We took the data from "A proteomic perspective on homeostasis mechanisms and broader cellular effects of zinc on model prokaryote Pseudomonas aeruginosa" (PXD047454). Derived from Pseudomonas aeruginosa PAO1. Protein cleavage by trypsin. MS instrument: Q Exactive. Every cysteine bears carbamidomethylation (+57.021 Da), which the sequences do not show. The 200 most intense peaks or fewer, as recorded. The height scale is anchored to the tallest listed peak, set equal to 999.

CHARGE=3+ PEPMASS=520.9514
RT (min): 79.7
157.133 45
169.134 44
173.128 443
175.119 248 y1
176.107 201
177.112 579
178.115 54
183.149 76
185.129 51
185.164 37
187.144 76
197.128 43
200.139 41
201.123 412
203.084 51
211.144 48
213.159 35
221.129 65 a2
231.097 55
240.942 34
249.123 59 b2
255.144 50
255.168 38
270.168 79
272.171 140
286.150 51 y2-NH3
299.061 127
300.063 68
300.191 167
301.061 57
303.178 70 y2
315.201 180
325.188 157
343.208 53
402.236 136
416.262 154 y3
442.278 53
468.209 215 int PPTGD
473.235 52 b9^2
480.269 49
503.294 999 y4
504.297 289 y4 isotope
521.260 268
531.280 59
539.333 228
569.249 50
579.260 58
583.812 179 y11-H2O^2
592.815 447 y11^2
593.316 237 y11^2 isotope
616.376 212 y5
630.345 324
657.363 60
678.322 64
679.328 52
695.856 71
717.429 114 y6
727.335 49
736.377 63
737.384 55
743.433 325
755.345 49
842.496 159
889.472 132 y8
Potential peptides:
- FTKPPTGDTLSIQR, probability 0.99
Modifications: none; Chemical formula: C69H113N19O22; Matched intensity: 39%; Bond coverage: 9 of 13; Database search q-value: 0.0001; Source protein: Fructose-bisphosphate aldolase (fba, Q9I5Y1); Protein positions: 203-216; Taxon: Pseudomonas aeruginosa; Order taken from the database: F1-T2, P4-T6, G7-D8